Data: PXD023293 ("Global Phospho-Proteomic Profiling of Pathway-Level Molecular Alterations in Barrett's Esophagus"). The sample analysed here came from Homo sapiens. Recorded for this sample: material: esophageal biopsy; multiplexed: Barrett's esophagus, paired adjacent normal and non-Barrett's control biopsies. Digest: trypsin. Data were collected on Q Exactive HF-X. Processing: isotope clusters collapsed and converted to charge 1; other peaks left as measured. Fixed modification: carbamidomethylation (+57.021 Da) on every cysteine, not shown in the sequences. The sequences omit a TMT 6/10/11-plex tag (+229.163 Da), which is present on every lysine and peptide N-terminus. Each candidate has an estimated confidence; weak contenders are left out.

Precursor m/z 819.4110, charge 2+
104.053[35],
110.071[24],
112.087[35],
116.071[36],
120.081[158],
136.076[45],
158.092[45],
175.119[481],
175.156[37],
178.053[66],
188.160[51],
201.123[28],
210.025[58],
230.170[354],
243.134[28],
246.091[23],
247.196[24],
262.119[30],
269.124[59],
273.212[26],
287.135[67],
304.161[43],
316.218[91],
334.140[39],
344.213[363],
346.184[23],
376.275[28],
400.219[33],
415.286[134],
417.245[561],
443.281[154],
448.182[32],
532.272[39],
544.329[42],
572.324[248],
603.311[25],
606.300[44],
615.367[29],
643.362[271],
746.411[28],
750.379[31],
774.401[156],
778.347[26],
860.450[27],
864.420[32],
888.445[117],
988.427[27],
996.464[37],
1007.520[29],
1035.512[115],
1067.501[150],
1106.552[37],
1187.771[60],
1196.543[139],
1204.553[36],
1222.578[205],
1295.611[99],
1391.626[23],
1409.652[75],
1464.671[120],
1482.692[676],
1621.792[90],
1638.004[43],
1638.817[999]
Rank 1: NVEAMNFADIER
Match confidence: 99%
Next best: none found
Elemental formula: C67[13C]4H113N18[15N]O23S | Intensity explained: 54% | Bond coverage: 11 of 11 | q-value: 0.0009 | Precursor neutral mass: 1636.807 Da
Fragment annotation: 104.053 imm(M), 112.087 imm(R-NH3), 120.081 imm(F), 158.092 y1-NH3, 175.119 y1, 230.170 whole tag, 243.134 int. IE, 246.091 int. MN, 262.119 int. NF, 287.135 y2-NH3, 304.161 y2, 316.218 a1, 334.140 int. FAD, 344.213 b1, 400.219 y3-NH3, 415.286 a2, 417.245 y3, 443.281 b2, 448.182 int. NFAD, 532.272 y4, 544.329 a3, 572.324 b3, 603.311 y5, 615.367 a4, 643.362 b4, 746.411 a5, 750.379 y6, 774.401 b5, 860.450 a6, 864.420 y7, 888.445 b6, 1007.520 a7, 1035.512 b7, 1106.552 b8, 1204.553 b9-NH3